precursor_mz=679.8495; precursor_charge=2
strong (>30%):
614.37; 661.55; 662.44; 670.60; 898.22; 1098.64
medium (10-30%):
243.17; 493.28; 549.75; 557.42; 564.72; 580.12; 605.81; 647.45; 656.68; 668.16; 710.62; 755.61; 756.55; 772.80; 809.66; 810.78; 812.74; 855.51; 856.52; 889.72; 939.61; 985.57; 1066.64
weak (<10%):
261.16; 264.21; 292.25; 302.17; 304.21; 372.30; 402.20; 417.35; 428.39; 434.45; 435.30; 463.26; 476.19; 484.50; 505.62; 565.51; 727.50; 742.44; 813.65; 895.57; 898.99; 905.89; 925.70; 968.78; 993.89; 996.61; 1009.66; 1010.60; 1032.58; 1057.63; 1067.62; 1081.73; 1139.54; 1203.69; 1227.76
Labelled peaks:
| m/z | ion |
|---|---|
| 261.16 | y2+ |
| 1032.58 | y9+ |
| 428.39 | b3+ |
| 557.42 | b4+ |
| 742.44 | b6+ |
| 985.57 | b8+ |
| 493.28 | b8++ |
| 1098.64 | b9+ |
| 1227.76 | b10+ |
| 614.37 | b10++ |
| 243.17 | y2-H2O+ |
| 1081.73 | b9-NH3+ |
| 670.60 | parent-H2O++ |
Sequence: [Carbamidomethyl]-RITEANNEIEL (70%)

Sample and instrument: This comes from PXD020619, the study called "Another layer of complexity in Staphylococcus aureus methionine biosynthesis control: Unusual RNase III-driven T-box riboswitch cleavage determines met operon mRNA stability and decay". The sample analysed here came from Staphylococcus aureus subsp. aureus str. Newman. Glass-bead lysis, TCEP reduction, iodoacetamide alkylation, tryptic in-solution digest, C18 ZipTip desalting; nanoLC (20 cm C18, 180 min acetonitrile gradient) on Orbitrap Elite/Velos Pro, full scan at 60,000 resolution, top-20 CID MS/MS in ion trap. Experimental condition: strain: Newman; material: cells; medium: chemically defined medium without methionine; treatment: methionine addition after methionine deprivation; dose: 10 mM methionine. Enzyme: trypsin. MS2 resolution: low (0.5 m/z tolerance).